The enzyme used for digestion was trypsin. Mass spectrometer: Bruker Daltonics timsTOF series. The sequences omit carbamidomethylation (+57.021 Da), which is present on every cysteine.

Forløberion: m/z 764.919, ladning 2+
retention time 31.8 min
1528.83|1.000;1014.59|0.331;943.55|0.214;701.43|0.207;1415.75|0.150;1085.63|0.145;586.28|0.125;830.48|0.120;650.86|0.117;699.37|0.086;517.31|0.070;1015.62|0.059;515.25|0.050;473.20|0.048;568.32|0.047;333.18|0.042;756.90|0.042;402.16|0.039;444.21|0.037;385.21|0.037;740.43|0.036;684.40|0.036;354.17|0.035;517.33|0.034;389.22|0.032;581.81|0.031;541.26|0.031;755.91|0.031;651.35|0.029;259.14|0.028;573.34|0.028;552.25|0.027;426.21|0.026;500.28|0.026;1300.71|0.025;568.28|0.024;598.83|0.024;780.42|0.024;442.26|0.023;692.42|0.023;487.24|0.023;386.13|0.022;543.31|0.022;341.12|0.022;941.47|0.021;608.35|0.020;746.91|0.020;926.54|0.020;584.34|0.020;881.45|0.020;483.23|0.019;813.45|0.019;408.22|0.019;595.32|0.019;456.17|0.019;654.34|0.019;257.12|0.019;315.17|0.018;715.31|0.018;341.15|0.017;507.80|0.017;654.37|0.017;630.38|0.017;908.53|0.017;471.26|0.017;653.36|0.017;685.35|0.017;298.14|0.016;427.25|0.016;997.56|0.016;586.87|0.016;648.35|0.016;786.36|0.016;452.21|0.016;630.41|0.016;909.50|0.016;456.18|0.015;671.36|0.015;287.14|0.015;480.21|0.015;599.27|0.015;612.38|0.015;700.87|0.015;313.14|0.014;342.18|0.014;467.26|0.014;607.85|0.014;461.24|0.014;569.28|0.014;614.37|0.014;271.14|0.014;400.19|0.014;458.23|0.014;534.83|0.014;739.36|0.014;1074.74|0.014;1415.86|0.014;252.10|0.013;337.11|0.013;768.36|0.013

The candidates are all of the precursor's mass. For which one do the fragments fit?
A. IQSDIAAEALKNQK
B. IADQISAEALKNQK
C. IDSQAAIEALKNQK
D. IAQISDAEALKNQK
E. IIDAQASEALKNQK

C

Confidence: 0.99
Annotated peaks:
ion	m/z
internal QAA	271.14
b3-H2O	298.14
internal AAIE	385.21
y3	389.22
internal DSQA	402.16
b4-H2O	426.21
b4	444.21
y4-NH3	500.28
y9++	507.80
b5	515.25
y4	517.31
y10++	543.31
b6-H2O	568.28
b6	586.28
y11-NH3++	598.83
y5	630.38
y12++	650.86
y6-NH3	684.40
b7	699.37
y6	701.43
prec-H2O++	755.91
y7-NH3	813.45
y7	830.48
b9-H2O	881.45
y8-NH3	926.54
y8	943.55
y9-NH3	997.56
y9	1014.59
y10	1085.63
y12	1300.71
y13	1415.75
prec	1528.83